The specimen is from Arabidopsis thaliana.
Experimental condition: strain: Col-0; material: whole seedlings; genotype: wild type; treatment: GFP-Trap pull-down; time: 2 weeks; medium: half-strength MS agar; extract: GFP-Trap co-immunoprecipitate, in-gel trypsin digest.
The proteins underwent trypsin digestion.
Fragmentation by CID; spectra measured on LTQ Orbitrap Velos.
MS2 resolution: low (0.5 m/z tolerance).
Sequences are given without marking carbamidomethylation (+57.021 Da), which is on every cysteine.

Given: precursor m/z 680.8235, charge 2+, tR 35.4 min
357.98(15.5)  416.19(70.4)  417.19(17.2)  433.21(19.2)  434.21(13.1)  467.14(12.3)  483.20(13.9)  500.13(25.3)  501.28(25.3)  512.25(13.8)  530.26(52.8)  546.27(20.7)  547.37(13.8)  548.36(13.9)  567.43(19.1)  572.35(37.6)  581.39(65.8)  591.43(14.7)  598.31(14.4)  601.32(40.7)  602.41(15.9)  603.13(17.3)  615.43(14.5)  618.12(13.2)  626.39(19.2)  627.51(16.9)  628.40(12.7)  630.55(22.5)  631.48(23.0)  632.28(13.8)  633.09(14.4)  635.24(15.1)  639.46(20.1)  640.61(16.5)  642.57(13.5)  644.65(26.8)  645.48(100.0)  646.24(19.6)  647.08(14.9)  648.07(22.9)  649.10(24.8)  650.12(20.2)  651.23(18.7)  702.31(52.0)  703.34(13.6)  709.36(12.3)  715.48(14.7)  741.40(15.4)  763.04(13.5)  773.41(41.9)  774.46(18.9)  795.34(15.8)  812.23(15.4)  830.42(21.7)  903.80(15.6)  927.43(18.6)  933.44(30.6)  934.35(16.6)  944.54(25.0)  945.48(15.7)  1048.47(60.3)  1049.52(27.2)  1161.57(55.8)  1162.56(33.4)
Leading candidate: VVIDCATANPDGK isolated at M+1 (0.85)
Formula: C56H94N16O21S | Theoretical neutral mass: 1358.6500 Da | Matched intensity: 47% | Backbone bonds with an ion: 8 of 12 | Observed mass: 1359.632 Da (M+1 peak) | Order not shown by the fragments: P10-K13
Fragment annotation:
416.19: y4
530.26: y5
601.32: y6
702.31: y7
773.41: y8
933.44: y9
1048.47: y10
1161.57: y11
581.39: y11(2+)
830.42: b8
944.54: b9
512.25: y5-H2O
741.40: b7-H2O
927.43: b9-NH3
417.19: y4 isotope
602.41: y6 isotope
703.34: y7 isotope
774.46: y8 isotope
934.35: y9 isotope
945.48: b9 isotope
1049.52: y10 isotope
1162.56: y11 isotope